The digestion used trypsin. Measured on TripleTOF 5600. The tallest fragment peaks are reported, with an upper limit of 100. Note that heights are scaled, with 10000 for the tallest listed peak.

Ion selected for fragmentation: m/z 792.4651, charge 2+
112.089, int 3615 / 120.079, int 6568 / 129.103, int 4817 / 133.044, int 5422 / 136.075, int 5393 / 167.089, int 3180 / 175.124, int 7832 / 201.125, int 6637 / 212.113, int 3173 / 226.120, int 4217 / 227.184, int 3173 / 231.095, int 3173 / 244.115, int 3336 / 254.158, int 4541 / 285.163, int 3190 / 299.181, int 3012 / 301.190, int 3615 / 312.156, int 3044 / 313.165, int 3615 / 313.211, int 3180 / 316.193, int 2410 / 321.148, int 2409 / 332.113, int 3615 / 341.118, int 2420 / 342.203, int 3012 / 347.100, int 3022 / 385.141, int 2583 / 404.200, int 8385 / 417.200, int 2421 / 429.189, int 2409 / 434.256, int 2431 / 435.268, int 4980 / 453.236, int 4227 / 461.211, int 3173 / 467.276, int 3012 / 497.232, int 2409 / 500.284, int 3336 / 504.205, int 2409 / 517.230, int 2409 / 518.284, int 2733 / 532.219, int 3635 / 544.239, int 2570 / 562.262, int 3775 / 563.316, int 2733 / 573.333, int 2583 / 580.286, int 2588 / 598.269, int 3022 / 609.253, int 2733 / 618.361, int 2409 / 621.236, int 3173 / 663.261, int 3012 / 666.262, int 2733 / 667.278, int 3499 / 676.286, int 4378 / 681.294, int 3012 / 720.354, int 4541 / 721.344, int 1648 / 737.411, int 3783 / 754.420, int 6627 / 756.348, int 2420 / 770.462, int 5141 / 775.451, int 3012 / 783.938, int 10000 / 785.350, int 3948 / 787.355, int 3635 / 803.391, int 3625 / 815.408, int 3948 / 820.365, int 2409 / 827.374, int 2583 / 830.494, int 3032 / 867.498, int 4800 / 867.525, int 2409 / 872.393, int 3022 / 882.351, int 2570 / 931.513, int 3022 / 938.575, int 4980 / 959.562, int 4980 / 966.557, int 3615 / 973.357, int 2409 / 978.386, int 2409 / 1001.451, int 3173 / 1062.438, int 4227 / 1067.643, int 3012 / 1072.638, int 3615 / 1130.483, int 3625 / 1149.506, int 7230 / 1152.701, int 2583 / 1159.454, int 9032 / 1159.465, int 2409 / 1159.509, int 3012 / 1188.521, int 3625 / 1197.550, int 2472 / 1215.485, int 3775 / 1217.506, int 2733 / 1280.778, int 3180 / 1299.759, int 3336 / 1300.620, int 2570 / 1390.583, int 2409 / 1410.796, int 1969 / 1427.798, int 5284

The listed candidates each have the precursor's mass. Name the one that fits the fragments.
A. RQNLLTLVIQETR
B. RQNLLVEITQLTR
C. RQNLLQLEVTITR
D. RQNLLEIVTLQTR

Best fit: D

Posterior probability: 0.99
Annotated peaks:
b2: 285.163
b7 2+: 434.256
y4-NH3: 500.284
y5: 618.361
b6: 754.420
precursor-NH3 2+: 783.938
y7: 830.494
b7: 867.498
a8: 938.575
y8: 959.562
b8: 966.557
y9: 1072.638
y11: 1299.759
y12-NH3: 1410.796
y12: 1427.798